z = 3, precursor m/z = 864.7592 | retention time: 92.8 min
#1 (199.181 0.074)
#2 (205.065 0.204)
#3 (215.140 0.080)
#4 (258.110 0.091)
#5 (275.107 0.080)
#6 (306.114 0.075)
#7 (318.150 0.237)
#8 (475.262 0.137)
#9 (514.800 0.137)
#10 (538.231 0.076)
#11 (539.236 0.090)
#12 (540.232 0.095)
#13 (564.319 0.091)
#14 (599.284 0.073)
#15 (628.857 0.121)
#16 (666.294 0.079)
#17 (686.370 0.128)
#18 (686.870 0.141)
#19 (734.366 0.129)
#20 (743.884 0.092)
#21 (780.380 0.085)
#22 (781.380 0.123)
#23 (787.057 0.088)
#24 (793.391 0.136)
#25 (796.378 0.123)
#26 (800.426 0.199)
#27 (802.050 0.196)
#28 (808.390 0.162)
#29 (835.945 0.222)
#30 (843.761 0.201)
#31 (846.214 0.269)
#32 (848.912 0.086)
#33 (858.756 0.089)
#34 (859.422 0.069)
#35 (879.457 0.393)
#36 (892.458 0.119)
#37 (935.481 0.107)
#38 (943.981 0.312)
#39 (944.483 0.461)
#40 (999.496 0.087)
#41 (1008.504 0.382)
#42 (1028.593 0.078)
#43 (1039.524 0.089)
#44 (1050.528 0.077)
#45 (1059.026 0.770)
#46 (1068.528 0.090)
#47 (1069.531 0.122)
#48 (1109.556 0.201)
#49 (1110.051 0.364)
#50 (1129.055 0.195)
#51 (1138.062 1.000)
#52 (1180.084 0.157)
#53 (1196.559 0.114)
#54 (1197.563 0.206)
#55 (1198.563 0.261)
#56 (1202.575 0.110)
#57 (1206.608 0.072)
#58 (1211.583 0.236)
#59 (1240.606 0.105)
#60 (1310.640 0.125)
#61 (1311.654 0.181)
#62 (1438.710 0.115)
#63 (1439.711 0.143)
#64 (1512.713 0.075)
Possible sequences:
* AVM(+15.99)GTTEESAIDDLDEILNIRDR (confidence 0.99)
Monoisotopic mass: 2591.2385 Da | Explained intensity: 57% | Cleavages seen: 13 of 22 | Termini: one end was not made by the enzyme | Stretches of unproven order: A1-V2, L14-D15, E16-R23
Assigned peaks:
#1 (199.181 0.074) ?
#2 (205.065 0.204) int. M(+15.99)G
#3 (215.140 0.080) ?
#4 (258.110 0.091) ?
#5 (275.107 0.080) ?
#6 (306.114 0.075) int. M(+15.99)GT
#7 (318.150 0.237) b3
#8 (475.262 0.137) ?
#9 (514.800 0.137) y8++
#10 (538.231 0.076) ?
#11 (539.236 0.090) ?
#12 (540.232 0.095) ?
#13 (564.319 0.091) ?
#14 (599.284 0.073) ?
#15 (628.857 0.121) y10++
#16 (666.294 0.079) ?
#17 (686.370 0.128) y11++
#18 (686.870 0.141) y11++ isotope
#19 (734.366 0.129) ?
#20 (743.884 0.092) y12++
#21 (780.380 0.085) ?
#22 (781.380 0.123) ?
#23 (787.057 0.088) ?
#24 (793.391 0.136) ?
#25 (796.378 0.123) ?
#26 (800.426 0.199) y13++
#27 (802.050 0.196) ?
#28 (808.390 0.162) ?
#29 (835.945 0.222) y14++
#30 (843.761 0.201) ?
#31 (846.214 0.269) ?
#32 (848.912 0.086) ?
#33 (858.756 0.089) prec-H2O+++
#34 (859.422 0.069) ?
#35 (879.457 0.393) y15++
#36 (892.458 0.119) ?
#37 (935.481 0.107) ?
#38 (943.981 0.312) y16++
#39 (944.483 0.461) y16++ isotope
#40 (999.496 0.087) y17-H2O++
#41 (1008.504 0.382) y17++
#42 (1028.593 0.078) y8
#43 (1039.524 0.089) ?
#44 (1050.528 0.077) ?
#45 (1059.026 0.770) y18++
#46 (1068.528 0.090) ?
#47 (1069.531 0.122) ?
#48 (1109.556 0.201) y19++
#49 (1110.051 0.364) y19++ isotope
#50 (1129.055 0.195) y20-H2O++
#51 (1138.062 1.000) y20++
#52 (1180.084 0.157) ?
#53 (1196.559 0.114) ?
#54 (1197.563 0.206) ?
#55 (1198.563 0.261) ?
#56 (1202.575 0.110) y21-H2O++
#57 (1206.608 0.072) ?
#58 (1211.583 0.236) y21++
#59 (1240.606 0.105) ?
#60 (1310.640 0.125) ?
#61 (1311.654 0.181) ?
#62 (1438.710 0.115) ?
#63 (1439.711 0.143) ?
#64 (1512.713 0.075) ?

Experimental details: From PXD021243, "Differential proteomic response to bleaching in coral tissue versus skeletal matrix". Enzyme used for proteolysis: trypsin. Acquired on Q Exactive with HCD.